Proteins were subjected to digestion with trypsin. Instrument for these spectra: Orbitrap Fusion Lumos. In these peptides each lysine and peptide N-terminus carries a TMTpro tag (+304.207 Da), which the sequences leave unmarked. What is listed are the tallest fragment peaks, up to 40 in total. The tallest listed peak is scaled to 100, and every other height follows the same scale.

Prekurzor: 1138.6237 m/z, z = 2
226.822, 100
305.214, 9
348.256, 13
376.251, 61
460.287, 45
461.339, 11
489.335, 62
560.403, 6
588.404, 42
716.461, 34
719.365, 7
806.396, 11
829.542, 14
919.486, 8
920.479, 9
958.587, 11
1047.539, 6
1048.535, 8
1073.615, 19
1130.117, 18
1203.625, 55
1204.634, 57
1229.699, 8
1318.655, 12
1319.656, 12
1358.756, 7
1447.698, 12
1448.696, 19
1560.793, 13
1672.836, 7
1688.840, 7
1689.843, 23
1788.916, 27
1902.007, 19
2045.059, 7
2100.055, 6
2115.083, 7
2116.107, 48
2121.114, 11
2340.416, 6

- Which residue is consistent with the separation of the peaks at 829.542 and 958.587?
  The residue mass of glutamate (E) is 129.043, which matches the gap of 129.045.

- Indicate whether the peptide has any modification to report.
  No.

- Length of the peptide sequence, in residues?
  Residues: 19.

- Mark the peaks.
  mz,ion
489.34,b2
376.25,b1
1204.63,y12 iso1
1203.63,y12
460.29,y4
588.40,b3
716.46,b4
1448.70,y14 iso1
1073.62,b7
1130.12,p-NH3++
829.54,b5
1560.79,y15
348.26,a1
1319.66,y13 iso1
1447.70,y14
1318.66,y13
806.40,y8
461.34,a2
958.59,b6
305.21,cleaved tag
919.49,y9
1048.54,y10 iso1
1229.70,b9
1688.84,y16
719.37,y7
1047.54,y10
560.40,a3

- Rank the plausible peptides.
  AIVQLEDGVQISSGDTLAR [0.99]

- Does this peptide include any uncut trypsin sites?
  None were missed.

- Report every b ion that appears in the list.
  b1, b2, b3, b4, b5, b6, b7 and b9.